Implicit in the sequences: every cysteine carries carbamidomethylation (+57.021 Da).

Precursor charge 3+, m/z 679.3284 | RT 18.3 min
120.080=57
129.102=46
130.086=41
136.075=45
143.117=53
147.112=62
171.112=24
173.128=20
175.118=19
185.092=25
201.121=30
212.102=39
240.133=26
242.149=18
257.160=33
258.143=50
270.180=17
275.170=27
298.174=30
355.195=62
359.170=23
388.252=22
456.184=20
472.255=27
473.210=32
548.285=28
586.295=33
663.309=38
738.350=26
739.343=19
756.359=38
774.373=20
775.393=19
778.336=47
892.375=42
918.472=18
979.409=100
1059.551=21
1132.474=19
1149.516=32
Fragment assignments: {"120.080": "Imm-F", "129.102": "y1-H2O", "130.086": "y1-NH3", "143.117": "int IG-CO", "147.112": "y1", "171.112": "int IG", "173.128": "int LS-CO", "201.121": "int LS", "212.102": "b2", "242.149": "int LQ", "257.160": "y2-H2O", "258.143": "y2-NH3", "275.170": "y2", "359.170": "int PNF", "388.252": "y3", "456.184": "b4-NH3", "472.255": "int PNFL", "473.210": "b4", "548.285": "y4", "586.295": "b5", "663.309": "y5", "756.359": "b7-H2O", "774.373": "b7", "778.336": "y6", "892.375": "y7", "979.409": "y8", "1149.516": "y10"}
Best hit: NPNFLSTIGLSNDDCLQK
Conf.: 99%
Mods: only the fixed ones
Molecular formula: C86H138N24O31S
Matched intensity: 74%
Bonds covered: 13 of 17
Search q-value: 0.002
Species: Dictyostelium discoideum
Observed mass: 2034.963 Da
Residues the ladder does not order: N1-P2, N3-F4, S6-T7, G9-L10

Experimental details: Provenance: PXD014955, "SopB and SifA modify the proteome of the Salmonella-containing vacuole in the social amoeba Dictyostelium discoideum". Species in the dataset: Dictyostelium discoideum and Salmonella enterica subsp. enterica serovar Typhimurium str. 14028S. Conditions of this sample: fraction: gel slice 6. Protease for the digest: trypsin. The fragmentation method was HCD, and the measurements were made on Q Exactive.